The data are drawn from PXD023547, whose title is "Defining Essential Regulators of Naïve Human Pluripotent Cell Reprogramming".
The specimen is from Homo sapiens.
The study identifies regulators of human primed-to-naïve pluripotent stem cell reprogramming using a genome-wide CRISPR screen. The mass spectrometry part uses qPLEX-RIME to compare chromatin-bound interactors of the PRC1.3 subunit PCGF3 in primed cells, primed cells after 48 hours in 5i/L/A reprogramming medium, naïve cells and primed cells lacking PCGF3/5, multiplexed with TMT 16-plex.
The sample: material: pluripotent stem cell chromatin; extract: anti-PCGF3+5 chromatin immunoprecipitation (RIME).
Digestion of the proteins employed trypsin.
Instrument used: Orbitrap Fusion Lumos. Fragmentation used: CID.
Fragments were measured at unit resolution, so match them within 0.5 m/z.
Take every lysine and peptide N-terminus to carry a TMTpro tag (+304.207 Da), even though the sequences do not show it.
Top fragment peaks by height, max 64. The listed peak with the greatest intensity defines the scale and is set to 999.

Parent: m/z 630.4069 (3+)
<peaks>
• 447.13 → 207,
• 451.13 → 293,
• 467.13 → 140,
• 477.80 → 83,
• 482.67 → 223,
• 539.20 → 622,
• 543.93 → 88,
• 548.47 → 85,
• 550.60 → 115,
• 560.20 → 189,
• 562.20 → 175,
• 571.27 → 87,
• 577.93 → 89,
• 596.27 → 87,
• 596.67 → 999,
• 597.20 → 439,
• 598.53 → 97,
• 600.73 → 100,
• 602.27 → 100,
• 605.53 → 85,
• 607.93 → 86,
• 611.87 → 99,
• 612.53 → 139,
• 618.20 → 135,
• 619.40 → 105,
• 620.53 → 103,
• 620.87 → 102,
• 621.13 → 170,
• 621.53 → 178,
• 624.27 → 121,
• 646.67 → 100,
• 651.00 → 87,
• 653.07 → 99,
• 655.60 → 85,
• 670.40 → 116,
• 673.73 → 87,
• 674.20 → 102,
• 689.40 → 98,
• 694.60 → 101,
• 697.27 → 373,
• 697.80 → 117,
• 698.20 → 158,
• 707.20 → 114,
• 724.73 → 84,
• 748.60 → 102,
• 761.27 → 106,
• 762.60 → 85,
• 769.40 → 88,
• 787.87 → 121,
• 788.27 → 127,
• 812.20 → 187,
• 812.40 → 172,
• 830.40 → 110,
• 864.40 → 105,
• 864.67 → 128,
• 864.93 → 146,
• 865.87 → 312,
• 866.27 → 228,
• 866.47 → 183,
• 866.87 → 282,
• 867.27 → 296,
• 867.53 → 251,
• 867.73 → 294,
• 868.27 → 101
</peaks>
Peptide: KGVAIN[Deamidated]FVK (very high, 98%)
Formula: C70[13C]21H152N14[15N]6O21
Monoisotopic mass: 1888.1968 Da
Explained intensity: 27%
Bonds covered: 6 of 8
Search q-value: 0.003
Measured neutral mass: 1888.199 Da
Order not fixed by the main ion series: K1-G2, V3-A4
Assignments: 596.67 (b6^2+); 539.20 (b5^2+); 697.27 (y3); 451.13 (y1); 482.67 (b4^2+); 812.20 (y4); 670.40 (b7^2+); 548.47 (y7^2+)